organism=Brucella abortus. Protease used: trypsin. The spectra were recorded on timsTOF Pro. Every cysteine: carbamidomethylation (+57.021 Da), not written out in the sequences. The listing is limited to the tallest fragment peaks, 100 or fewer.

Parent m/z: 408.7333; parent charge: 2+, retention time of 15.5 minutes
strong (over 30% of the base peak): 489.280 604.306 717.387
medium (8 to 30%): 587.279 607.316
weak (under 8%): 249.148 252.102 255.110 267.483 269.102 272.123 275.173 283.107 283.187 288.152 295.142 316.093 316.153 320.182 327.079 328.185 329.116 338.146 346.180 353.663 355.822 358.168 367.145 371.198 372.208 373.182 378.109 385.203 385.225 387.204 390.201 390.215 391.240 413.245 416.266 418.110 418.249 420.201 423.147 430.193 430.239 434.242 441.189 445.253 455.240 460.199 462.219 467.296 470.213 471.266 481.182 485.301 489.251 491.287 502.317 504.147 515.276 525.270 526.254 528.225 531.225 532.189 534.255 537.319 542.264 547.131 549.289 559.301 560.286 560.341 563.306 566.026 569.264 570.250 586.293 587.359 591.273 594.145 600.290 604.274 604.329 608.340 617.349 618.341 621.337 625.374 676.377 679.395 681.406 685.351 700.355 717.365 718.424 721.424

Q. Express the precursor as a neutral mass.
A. 815.452 Da [(m/z − 1.00728) × 2].

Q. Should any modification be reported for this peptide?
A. Nope.

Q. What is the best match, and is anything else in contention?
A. VLDVTNR
Match confidence: highly likely
Other possibilities: none close

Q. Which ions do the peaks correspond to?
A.
ion	m/z
internal-DVT	316.153
b3	328.185
y3-NH3	373.182
y3	390.215
internal-DVTN	430.193
y4-H2O	471.266
y4	489.280
y5-H2O	586.293
y5-NH3	587.279
y5	604.306
y6-NH3	700.355
y6	717.387

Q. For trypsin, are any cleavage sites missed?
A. Zero missed sites.

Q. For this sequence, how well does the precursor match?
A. The error is +2.4 ppm, given a calculated m/z of 408.7323.